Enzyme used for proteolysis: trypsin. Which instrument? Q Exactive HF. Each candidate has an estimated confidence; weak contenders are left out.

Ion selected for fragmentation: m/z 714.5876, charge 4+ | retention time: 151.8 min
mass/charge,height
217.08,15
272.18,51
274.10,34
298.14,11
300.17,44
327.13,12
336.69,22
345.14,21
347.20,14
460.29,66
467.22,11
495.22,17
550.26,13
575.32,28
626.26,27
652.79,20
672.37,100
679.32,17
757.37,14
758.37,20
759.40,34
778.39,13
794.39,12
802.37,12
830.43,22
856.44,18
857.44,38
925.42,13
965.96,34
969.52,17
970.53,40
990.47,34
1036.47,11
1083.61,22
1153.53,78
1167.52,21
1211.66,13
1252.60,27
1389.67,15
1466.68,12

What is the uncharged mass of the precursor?
The expression (m/z − 1.00728) × 4 evaluates to 2854.321 Da.

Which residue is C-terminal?
Arginine, symbol R.

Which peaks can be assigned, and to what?
272.18 = a2, 298.14 = int(PEA), 300.17 = b2, 336.69 = y6²⁺, 347.20 = y3, 460.29 = y4, 495.22 = int(LEDH), 575.32 = y5, 672.37 = y6, 679.32 = int(PEALMH), 759.40 = y7, 794.39 = b6, 802.37 = b13²⁺, 830.43 = y8, 925.42 = b7, 965.96 = y17²⁺, 990.47 = y9, 1153.53 = y10, 1252.60 = y11, 1389.67 = y12, 1466.68 = b12

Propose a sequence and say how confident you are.
#1 LWLEDHMPEALMHVYC[Carbamidomethyl]ASPDLATR: 99%

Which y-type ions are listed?
y3, y4, y5, y6, y7, y8, y9, y10, y11, y12 and y17.

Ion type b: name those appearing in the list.
b2, b6, b7, b12 and b13.

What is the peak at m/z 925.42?
What appears at m/z 925.42 is b7, namely the first 7 residues (LWLEDHM), charge 1+.